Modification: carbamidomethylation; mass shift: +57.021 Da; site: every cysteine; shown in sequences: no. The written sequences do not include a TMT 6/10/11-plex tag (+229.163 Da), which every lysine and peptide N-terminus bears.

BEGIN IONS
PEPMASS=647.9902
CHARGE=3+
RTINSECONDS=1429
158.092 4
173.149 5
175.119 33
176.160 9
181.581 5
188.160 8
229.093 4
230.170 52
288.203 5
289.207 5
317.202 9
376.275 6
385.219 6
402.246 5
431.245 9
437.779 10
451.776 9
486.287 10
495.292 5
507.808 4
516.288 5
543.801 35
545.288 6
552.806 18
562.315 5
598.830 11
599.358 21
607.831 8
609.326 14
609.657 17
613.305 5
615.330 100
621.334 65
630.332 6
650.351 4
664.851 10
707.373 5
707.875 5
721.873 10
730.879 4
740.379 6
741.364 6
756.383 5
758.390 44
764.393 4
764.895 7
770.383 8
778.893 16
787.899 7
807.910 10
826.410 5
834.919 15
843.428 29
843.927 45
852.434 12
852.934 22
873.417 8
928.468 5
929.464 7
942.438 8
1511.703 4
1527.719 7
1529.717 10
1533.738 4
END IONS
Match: SNNKS[Phospho]DQNNNIR 99%
Formula: C69[13C]8H131N24[15N]2O30P
Cleavages seen: 11 of 11
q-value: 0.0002
Order taken from the database: none
Matched peaks: 175.119 is y1; 288.203 is y2; 402.246 is y3; 516.288 is y4; 630.332 is y5; 758.390 is y6; 873.417 is y7; 1511.703 is y10; 317.202 is b1; 431.245 is b2; 545.288 is b3; 451.776 is b4²⁺; 158.092 is y1-NH3; 385.219 is y3-NH3; 613.305 is y5-NH3; 741.364 is y6-NH3; 942.438 is y8-H3PO4; 650.351 is y9-H3PO4²⁺; 707.373 is y10-H3PO4²⁺; 764.393 is y11-H3PO4²⁺; 486.287 is b5-H3PO4²⁺; 543.801 is b6-H3PO4²⁺; 607.831 is b7-H3PO4²⁺; 664.851 is b8-H3PO4²⁺; 721.873 is b9-H3PO4²⁺; 778.893 is b10-H3PO4²⁺; 289.207 is a1; 615.330 is prec-H3PO4³⁺; 229.093 is int NN; 230.170 is whole tag; 707.875 is y10-H3PO4²⁺ iso1; 764.895 is y11-H3PO4²⁺ iso1

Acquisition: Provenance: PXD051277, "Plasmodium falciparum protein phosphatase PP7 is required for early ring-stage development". Sampled organism(s): Plasmodium falciparum 3D7. Sample conditions: strain: 3D7 DiCre PP7-HA:loxP; material: schizonts (saponin-lysed parasite pellet); medium: RPMI 1640 with Albumax II in human erythrocytes; extract: SMOAC phosphopeptide enrichment, basic reversed-phase fractionation; tmt channels: vehicle (DMSO) vs rapamycin-induced PP7 disruption, 5 each; fraction: fraction 4. Proteins were proteolysed with trypsin. Mass spectrometer Orbitrap Eclipse, fragmentation HCD.